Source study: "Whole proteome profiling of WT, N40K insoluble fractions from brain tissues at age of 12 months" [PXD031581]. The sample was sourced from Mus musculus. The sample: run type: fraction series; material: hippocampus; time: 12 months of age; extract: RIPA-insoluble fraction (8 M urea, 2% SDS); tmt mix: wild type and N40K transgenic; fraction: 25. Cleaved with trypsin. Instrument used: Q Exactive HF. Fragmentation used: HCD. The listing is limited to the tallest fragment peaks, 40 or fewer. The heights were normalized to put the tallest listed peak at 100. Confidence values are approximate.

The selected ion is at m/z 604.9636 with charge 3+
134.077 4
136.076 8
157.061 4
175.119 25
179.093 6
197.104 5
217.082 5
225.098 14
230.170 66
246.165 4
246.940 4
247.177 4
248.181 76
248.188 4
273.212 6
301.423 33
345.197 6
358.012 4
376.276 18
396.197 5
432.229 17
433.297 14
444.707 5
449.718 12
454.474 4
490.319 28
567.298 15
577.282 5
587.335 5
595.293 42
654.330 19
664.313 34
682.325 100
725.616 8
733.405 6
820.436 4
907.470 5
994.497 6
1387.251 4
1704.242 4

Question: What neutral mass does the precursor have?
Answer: It is 1811.869 Da, since (m/z − 1.00728) × 3 gives that value.

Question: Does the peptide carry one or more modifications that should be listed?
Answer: Yes: a TMT 6/10/11-plex tag on the N-terminus and a TMT 6/10/11-plex tag on K13.

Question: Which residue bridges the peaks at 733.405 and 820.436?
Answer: The gap comes to 87.031. The residue that fits is serine (S), residue mass 87.032.

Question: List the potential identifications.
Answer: [TMT6plex]-DSYSHSSSENGGK[TMT6plex] 99%

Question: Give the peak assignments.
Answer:
m/z 136.08: imm(Y)
m/z 197.10: internal-SH-CO
m/z 217.08: internal-SE
m/z 225.10: internal-SH
m/z 230.17: tag ion
m/z 345.20: b1
m/z 376.28: y1
m/z 432.23: b2
m/z 433.30: y2
m/z 444.71: b6-H2O^2+
m/z 490.32: y3
m/z 567.30: a3
m/z 577.28: b3-H2O
m/z 587.34: y4-NH3
m/z 595.29: b3
m/z 654.33: a4
m/z 664.31: b4-H2O
m/z 682.33: b4
m/z 733.41: y5
m/z 820.44: y6
m/z 907.47: y7
m/z 994.50: y8

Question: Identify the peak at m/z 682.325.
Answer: The peak at m/z 682.325 is the ion b4, which here means the first 4 residues (DSYS), charge 1+.

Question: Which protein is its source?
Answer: Kalirin (Kalrn, A2CG49), residues 1698 to 1710.